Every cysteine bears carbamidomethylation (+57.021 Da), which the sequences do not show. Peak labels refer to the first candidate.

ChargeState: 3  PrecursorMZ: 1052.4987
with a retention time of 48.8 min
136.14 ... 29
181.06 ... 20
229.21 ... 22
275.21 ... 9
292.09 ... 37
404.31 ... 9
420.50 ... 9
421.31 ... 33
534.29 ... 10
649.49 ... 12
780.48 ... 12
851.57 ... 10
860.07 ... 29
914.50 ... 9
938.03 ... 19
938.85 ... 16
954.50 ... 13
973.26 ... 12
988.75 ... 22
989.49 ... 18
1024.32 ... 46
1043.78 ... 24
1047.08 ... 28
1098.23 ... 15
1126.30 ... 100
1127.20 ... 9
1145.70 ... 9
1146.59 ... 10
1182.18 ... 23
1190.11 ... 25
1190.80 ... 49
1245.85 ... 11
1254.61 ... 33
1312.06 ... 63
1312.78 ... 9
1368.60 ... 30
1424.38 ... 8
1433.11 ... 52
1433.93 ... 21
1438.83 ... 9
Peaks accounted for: 136.14 [Imm-Y] | 181.06 [y(3)++] | 275.21 [b(2)-NH3+] | 292.09 [b(2)+] | 404.31 [b(3)-NH3+] | 421.31 [b(3)+] | 534.29 [b(4)+] | 649.49 [b(5)+] | 860.07 [y(16)++] | 938.03 [y(17)++] | 954.50 [y(8)+] | 988.75 [y(18)++] | 1024.32 [y(19)++] | 1126.30 [y(21)++] | 1190.11 [y(22)++] | 1312.06 [y(24)++] | 1368.60 [y(25)++] | 1433.11 [y(26)++]
Possible sequences:
#1 YQEIDQQGFATRPGPTQGQVTSNYQEGR	highly likely, 90%
Formula: C134H203N41O48; Theoretical neutral mass: 3154.4704 Da; Intensity explained: 60%; Cleavages seen: 12 of 27; Neutral mass: 3154.474 Da; Order not shown by the fragments: Y1-Q2, G8-F9, P13-V20, T21-Q25, E26-R28

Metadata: Sample origin: Methylorubrum extorquens PA1. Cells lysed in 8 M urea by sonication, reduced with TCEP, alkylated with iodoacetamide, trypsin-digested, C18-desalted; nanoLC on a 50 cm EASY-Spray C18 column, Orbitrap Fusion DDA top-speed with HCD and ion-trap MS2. The sample: strain: PA1; material: bacterial cells. Peptides were produced with trypsin as the protease. Fragmentation: HCD; instrument: Orbitrap Fusion. Fragment tolerance: 0.5 m/z.